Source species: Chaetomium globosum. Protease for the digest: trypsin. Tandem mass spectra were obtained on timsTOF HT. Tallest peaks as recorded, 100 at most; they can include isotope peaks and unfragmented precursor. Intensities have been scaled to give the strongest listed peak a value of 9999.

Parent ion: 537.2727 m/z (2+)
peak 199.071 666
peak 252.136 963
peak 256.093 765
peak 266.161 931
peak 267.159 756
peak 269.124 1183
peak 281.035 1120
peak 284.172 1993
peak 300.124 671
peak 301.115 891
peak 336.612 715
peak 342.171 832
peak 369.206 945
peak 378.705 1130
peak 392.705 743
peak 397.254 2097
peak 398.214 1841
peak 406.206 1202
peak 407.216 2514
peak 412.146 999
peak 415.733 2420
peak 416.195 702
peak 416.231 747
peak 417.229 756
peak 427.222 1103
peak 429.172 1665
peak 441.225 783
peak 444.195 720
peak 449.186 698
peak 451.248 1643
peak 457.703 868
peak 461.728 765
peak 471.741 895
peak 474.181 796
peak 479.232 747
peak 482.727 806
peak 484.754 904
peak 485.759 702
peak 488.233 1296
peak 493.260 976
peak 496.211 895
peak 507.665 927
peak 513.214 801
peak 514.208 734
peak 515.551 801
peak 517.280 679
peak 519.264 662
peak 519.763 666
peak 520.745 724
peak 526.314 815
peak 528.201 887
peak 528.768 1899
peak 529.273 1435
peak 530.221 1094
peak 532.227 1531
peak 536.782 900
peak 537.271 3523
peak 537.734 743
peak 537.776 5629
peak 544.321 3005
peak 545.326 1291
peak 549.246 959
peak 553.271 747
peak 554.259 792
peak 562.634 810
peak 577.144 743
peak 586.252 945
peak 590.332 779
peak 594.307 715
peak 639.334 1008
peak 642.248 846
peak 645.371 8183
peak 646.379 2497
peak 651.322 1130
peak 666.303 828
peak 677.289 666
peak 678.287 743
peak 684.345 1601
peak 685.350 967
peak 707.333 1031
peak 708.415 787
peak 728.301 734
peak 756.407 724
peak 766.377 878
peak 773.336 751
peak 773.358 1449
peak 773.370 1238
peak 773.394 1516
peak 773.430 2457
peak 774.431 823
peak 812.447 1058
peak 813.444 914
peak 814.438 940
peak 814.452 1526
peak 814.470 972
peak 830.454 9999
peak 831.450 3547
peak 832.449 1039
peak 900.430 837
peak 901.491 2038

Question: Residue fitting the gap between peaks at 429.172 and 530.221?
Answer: A difference of 101.049 is observed; it matches threonine (T), residue mass 101.048.

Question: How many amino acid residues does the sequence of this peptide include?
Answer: Peptide length = 10 residues.

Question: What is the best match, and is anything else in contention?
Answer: DGAGQTFIHK - 99%

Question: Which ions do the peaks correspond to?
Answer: {"266.161": "y2-H2O", "284.172": "y2", "301.115": "b4", "378.705": "y6-NH3(2+)", "397.254": "y3", "407.216": "y7-NH3(2+)", "412.146": "b5-NH3", "415.733": "y7(2+)", "416.231": "y7(2+) isotope", "429.172": "b5", "451.248": "y8(2+)", "526.314": "y4-H2O", "528.768": "p-NH3(2+)", "529.273": "p-NH3(2+) isotope", "530.221": "b6", "537.271": "p(2+)", "544.321": "y4", "545.326": "y4 isotope", "645.371": "y5", "646.379": "y5 isotope", "677.289": "b7", "756.407": "y6-NH3", "773.336": "b8-NH3", "773.430": "y6", "774.431": "y6 isotope", "812.447": "y7-H2O", "813.444": "y7-H2O isotope", "830.454": "y7", "901.491": "y8"}